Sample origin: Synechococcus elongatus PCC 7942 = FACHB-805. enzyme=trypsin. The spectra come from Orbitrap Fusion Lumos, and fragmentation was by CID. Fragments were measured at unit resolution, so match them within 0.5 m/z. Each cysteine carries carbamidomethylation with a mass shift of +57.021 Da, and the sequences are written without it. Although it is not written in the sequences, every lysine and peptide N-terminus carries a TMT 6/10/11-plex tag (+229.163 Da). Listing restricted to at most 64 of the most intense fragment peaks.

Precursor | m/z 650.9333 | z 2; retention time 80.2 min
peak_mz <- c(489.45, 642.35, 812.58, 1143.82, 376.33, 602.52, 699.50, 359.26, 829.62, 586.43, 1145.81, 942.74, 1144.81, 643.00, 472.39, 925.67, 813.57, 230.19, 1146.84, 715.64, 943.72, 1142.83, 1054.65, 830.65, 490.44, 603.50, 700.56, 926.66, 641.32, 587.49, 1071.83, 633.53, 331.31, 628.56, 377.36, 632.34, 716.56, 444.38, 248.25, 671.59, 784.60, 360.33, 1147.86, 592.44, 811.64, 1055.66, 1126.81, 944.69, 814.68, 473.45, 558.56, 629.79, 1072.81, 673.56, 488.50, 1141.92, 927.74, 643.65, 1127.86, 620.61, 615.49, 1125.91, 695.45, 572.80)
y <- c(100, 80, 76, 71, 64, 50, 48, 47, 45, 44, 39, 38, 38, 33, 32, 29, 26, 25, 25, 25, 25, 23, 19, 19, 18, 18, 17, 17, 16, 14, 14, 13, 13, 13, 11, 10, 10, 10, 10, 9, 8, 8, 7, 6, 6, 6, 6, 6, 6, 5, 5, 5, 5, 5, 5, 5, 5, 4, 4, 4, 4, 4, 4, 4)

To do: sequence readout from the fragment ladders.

The 2+ precursor at m/z 650.9333 corresponds to a neutral mass of 1299.852 Da.

y series read C-terminus first; origin at water plus a proton (19.018):
y1 376.33: +357.31 = K(+229.16)
y2 489.45: +113.12 = L/I
y3 602.52: +113.07 = L/I
y4 715.64: +113.12 = L/I
y5 829.62: +113.98 = N
y6 942.74: +113.12 = L/I
MH+ minus the last y ion: 358.12 = E with the terminal +229.16

For the b series, read from the N-terminus and start from a proton (1.007):
b1 359.26: +358.25 = E with the terminal +229.16
b2 472.39: +113.13 = L/I
b3 586.43: +114.04 = N
b4 699.50: +113.07 = L/I
b5 812.58: +113.08 = L/I
b6 925.67: +113.09 = L/I
Delta mass, final b ion to full peptide (MH+ minus water): 357.18 = K(+229.16)

Peptide: ELNLILK | calculated mass: 1299.853 Da. The ladders do not distinguish L from I.

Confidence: 0.99
Fragment ions: 376.33: y1, 489.45: y2, 602.52: y3, 715.64: y4, 829.62: y5, 942.74: y6, 359.26: b1, 472.39: b2, 586.43: b3, 699.50: b4, 812.58: b5, 925.67: b6, 811.64: y5-H2O, 331.31: a1, 444.38: a2, 558.56: a3, 784.60: a5, 642.35: precursor-H2O 2+, 360.33: b1 13C, 377.36: y1 13C, 473.45: b2 13C, 490.44: y2 13C, 587.49: b3 13C, 603.50: y3 13C, 700.56: b4 13C, 716.56: y4 13C, 813.57: b5 13C, 830.65: y5 13C, 926.66: b6 13C, 943.72: y6 13C